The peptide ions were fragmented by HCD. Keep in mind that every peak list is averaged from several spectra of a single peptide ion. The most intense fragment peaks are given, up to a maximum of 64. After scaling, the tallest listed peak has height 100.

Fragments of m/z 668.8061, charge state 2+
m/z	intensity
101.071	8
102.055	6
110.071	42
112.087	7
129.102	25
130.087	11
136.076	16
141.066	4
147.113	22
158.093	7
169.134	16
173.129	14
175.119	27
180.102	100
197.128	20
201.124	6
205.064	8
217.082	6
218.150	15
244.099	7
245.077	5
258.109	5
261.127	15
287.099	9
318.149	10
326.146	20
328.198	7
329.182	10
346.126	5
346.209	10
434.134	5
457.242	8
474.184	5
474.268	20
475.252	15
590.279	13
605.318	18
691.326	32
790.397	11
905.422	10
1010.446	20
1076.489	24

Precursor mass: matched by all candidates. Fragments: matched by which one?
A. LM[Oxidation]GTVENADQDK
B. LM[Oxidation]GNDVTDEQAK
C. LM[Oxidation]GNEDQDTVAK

(B)

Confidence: very high, 99%
What each peak is: 691.326 is y6; 129.102 is y1-H2O; 1076.489 is y10; 147.113 is y1; 197.128 is b2-CH4SO; 261.127 is b2; 218.150 is y2; 475.252 is y4; 590.279 is y5; 790.397 is y7; 130.087 is y1-NH3; 329.182 is y3-NH3; 905.422 is y8; 346.209 is y3; 318.149 is b3; 287.099 is internal-GND; 457.242 is y4-H2O; 101.071 is imm. Q; 328.198 is y3-H2O; 201.124 is y2-NH3; 102.055 is imm. E; 346.126 is internal-TDE; 434.134 is internal-M[Oxidation]GND; 474.184 is internal-TDEQ